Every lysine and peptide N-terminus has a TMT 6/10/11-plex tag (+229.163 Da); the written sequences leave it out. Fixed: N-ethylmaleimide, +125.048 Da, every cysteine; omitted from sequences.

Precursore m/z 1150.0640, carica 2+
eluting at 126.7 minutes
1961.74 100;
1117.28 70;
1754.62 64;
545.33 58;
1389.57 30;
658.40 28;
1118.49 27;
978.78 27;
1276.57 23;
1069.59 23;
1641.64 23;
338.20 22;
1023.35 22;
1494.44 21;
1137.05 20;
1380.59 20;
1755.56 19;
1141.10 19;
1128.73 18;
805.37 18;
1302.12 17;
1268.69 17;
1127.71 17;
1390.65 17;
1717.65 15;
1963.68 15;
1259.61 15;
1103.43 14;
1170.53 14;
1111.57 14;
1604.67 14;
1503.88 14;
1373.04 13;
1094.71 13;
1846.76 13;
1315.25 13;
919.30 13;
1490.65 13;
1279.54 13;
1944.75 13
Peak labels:
y2 338.20
y8 1023.35
y10 1380.59
y11 1494.44
y12 1641.64
y13 1754.62
b3 545.33
b4 658.40
b5 805.37
b6 919.30
b8 1276.57
b9 1389.57
b10 1490.65
b11 1604.67
b12 1717.65
b13 1846.76
b14 1961.74
b8-NH3 1259.61
b14-NH3 1944.75
parent-H2O(2+) 1141.10
b9 iso1 1390.65
y13 iso1 1755.56
Possible sequences:
#1 SLDLFNCEITNLEDYR, 99%
Intensity explained: 62%
Protein match: Acidic leucine-rich nuclear phosphoprotein 32 family member E (Anp32e, P97822)
Position in protein: 117-132
Species: Mus musculus
Stretches of unproven order: S1-D3, C7-E8, Y15-R16

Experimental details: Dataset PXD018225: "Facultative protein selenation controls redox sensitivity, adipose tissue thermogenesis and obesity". Organism(s): Mus musculus. Protease used: trypsin. For these measurements the instrument was LTQ Orbitrap Velos and fragmentation was done by CID. Fragment masses are of low resolution, good to about 0.5 m/z.